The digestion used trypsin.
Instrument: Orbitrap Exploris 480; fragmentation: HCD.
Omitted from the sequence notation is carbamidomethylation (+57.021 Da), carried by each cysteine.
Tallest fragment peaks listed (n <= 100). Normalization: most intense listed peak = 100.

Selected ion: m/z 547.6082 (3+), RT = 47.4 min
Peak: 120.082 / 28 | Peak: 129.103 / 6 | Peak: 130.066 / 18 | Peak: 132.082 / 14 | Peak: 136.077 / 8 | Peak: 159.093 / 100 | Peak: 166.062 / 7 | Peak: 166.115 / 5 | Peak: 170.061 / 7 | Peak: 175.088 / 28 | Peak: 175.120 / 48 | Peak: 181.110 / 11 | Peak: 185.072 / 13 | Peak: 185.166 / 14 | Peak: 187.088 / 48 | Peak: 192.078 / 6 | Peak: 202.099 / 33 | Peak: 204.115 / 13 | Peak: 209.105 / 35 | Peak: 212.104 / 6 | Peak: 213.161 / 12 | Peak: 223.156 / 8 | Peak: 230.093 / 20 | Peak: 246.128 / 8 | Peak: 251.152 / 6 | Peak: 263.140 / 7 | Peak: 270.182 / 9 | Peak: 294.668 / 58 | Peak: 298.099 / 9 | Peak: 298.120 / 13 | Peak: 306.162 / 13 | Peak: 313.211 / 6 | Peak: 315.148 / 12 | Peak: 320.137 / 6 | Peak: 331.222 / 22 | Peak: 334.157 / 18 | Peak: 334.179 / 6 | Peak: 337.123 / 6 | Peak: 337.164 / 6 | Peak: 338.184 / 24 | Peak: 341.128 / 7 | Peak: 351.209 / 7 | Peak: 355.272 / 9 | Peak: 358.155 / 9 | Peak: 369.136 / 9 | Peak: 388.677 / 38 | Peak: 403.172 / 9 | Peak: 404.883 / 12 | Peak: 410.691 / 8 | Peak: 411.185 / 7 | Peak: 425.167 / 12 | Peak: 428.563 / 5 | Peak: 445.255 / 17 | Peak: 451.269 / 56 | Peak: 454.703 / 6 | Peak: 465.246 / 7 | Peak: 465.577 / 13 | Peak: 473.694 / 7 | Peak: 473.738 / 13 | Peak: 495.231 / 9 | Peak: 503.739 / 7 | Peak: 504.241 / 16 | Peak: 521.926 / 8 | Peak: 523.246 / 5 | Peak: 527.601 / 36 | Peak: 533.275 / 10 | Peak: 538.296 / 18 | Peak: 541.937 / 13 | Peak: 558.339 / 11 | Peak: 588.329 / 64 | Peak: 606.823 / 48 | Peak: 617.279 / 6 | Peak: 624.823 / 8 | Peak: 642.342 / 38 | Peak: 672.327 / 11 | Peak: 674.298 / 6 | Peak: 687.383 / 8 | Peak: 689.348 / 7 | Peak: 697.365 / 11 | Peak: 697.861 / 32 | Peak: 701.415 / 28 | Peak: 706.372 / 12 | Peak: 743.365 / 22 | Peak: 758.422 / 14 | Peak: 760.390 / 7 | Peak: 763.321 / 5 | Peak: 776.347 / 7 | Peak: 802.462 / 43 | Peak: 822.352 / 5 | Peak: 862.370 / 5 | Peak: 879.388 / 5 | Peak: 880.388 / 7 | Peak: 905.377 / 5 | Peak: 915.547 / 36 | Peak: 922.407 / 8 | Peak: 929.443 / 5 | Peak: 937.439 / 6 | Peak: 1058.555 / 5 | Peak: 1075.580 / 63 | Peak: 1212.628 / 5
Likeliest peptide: (carb)-WQAHCLTLHIYR
Conf.: fairly confident, 85%
Lower-ranked matches: none of these - doubtful, 15%
Modified residues: carbamylation on the N-terminus; Formula: C74H109N23O18S; Matched intensity: 55%; Bond coverage: 11 of 11; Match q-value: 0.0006; Neutral mass: 1639.803 Da; Residues the ladder does not order: none
Annotation:
175.12	y1
338.18	y2
451.27	y3
588.33	y4
294.67	y4^2+
701.42	y5
351.21	y5^2+
802.46	y6
915.55	y7
1075.58	y8
538.30	y8^2+
1212.63	y9
606.82	y9^2+
404.88	y9^3+
642.34	y10^2+
428.56	y10^3+
706.37	y11^2+
230.09	b1
358.16	b2
1058.56	y8-NH3
697.37	y11-H2O^2+
697.86	y11-NH3^2+
341.13	b2-NH3
922.41	b7-H2O
202.10	a1
541.94	precursor-NH3^3+
181.11	int(AH-CO)
209.11	int(AH)
223.16	int(LH-CO)
251.15	int(LH)
298.10	int(HC)
337.16	int(QAH)
369.14	int(AHC)
411.19	int(HCL)
136.08	immonium Y
159.09	immonium W